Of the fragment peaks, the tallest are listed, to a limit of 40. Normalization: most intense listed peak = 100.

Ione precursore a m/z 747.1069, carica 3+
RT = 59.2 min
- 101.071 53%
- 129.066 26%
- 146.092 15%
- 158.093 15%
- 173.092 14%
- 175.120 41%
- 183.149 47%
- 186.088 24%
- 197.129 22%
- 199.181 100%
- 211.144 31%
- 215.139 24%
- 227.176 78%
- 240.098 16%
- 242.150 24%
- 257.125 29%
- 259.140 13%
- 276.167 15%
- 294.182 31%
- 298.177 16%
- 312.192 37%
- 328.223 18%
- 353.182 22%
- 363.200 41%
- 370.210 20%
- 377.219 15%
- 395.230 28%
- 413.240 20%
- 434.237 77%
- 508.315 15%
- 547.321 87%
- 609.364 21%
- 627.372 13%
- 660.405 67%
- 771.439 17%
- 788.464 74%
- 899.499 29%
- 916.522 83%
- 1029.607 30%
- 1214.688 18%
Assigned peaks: 175.120 y1, 276.167 y2, 363.200 y3, 434.237 y4, 547.321 y5, 660.405 y6, 788.464 y7, 916.522 y8, 1029.607 y9, 1214.688 y11, 227.176 b2, 328.223 b3, 158.093 y1-NH3, 259.140 y2-NH3, 771.439 y7-NH3, 899.499 y8-NH3, 199.181 a2, 129.066 int AG, 173.092 int TA, 183.149 int PI-CO, 186.088 int GQ, 197.129 int LT-H2O, 211.144 int PI, 215.139 int LT, 242.150 int QI, 257.125 int QQ, 294.182 int LTP-H2O, 312.192 int LTP, 370.210 int QIQ, 413.240 int TPIT, 627.372 int PITTLT, 101.071 immonium Q
Possible identities:
1) LLTPITTLTAGQIQQLLASTR: 0.99
PTMs: none
Chemical formula: C99H175N27O31
Intensity explained: 89%
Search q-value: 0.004
Order taken from the database: P4-A10, G11-Q12

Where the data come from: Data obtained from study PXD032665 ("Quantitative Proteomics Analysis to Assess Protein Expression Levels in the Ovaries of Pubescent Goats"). Biological source: Capra hircus. Recorded for this sample: strain: Anhui white goat; material: ovary; itraq mix: prepubertal and pubertal ovaries. Digestion enzyme: trypsin. Instrument of acquisition: Q Exactive HF.